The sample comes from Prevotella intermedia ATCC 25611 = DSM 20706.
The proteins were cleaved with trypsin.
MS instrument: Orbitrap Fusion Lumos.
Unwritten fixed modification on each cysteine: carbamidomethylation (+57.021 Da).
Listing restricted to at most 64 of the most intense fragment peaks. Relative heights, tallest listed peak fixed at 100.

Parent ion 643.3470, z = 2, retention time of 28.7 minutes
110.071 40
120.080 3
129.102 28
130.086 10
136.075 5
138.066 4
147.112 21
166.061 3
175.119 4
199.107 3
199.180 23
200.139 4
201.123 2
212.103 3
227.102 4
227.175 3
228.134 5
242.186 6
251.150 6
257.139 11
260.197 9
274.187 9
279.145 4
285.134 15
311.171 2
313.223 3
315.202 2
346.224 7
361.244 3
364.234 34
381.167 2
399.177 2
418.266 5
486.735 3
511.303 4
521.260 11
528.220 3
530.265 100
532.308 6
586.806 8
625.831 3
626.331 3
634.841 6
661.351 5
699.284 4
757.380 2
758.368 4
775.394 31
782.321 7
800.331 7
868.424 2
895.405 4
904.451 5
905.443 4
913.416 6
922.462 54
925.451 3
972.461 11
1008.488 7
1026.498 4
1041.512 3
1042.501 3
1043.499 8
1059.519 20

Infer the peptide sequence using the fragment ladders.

The precursor has m/z 643.3470 and charge 2+, which gives a neutral mass of 1284.679 Da.

y ladder as read from the C-terminus, with water plus a proton (19.018) as the base:
y1 147.112: +128.094 = K
y2 260.197: +113.085 = L/I
y3 361.244: +101.047 = T
y4 418.266: +57.022 = G
y5 532.308: +114.042 = N
y6 661.351: +129.043 = E
y7 775.394: +114.043 = N
y8 922.462: +147.068 = F
y9 1059.519: +137.057 = H
Subtract the last y ion from the whole peptide (MH+): 226.17 = maybe L/I + L/I

b ions read from the N-terminal end; the starting point is a proton (1.007):
b2 227.175: +226.168 = maybe L/I + L/I
b3 364.234: +137.059 = H
b4 511.303: +147.069 = F
b? 868.424: +357.121 = a gap (residues unknown)
b? 925.451: +57.027 = G
b? 1026.498: +101.047 = T
How far from the last b ion to MH+ minus water? 241.18 = perhaps K + L/I (order unknown)

From these steps alone: <226.168>HFNENGTLK. Each L may be isoleucine.

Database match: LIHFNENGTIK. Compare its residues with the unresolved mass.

LI weighs 226.168, for the gap of 226.168.
Total: 1284.683 Da calculated, 1284.679 Da from the precursor.

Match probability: 0.99
Marked peaks: 530.265 is y9 2+; 922.462 is y8; 110.071 is immonium H; 364.234 is b3; 775.394 is y7; 129.102 is y1-H2O; 199.180 is a2; 147.112 is y1; 1059.519 is y9; 285.134 is HF internal; 521.260 is y9-H2O 2+; 257.139 is HF-CO internal; 130.086 is y1-NH3; 260.197 is y2; 586.806 is y10 2+; 346.224 is b3-H2O; 1008.488 is b9-H2O; 532.308 is y5; 242.186 is y2-H2O; 634.841 is precursor-NH3 2+; 251.150 is IH internal; 661.351 is y6; 904.451 is y8-H2O; 418.266 is y4; 905.443 is y8-NH3; 1026.498 is b9; 758.368 is y7-NH3; 511.303 is b4; 1042.501 is y9-NH3; 120.080 is immonium F; 1041.512 is y9-H2O; 925.451 is b8; 528.220 is HFNE internal; 361.244 is y3; 227.175 is b2; 399.177 is HFN internal; 757.380 is y7-H2O; 868.424 is b7